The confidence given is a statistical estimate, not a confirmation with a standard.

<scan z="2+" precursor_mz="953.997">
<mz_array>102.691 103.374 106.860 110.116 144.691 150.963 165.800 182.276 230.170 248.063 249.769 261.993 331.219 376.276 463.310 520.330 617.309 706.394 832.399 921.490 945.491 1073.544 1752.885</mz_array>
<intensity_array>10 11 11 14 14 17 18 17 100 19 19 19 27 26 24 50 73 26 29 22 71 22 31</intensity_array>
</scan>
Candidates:
- [TMT6plex]-TGGGDQSLQQGEGSK[TMT6plex] (confidence 99%)
Formula: C72[13C]8H133N21[15N]2O30
Theoretical neutral mass: 1905.9798 Da
Explained intensity: 67%
Bonds covered: 9 of 14
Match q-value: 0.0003
Observed mass: 1905.979 Da
Residues whose order the peaks leave open: G2-D5, Q6-S7, G11-E12
Assignments:
376.276	y1
463.310	y2
520.330	y3
706.394	y5
331.219	b1
617.309	b5
832.399	b7
945.491	b8
1073.544	b9
230.170	whole tag

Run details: Sample from Canis lupus familiaris. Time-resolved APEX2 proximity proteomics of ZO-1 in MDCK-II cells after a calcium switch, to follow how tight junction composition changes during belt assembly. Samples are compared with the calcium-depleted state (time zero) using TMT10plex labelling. Conditions of this sample: strain: MDCK-II. The protease here was trypsin. The data come from Orbitrap Fusion Lumos.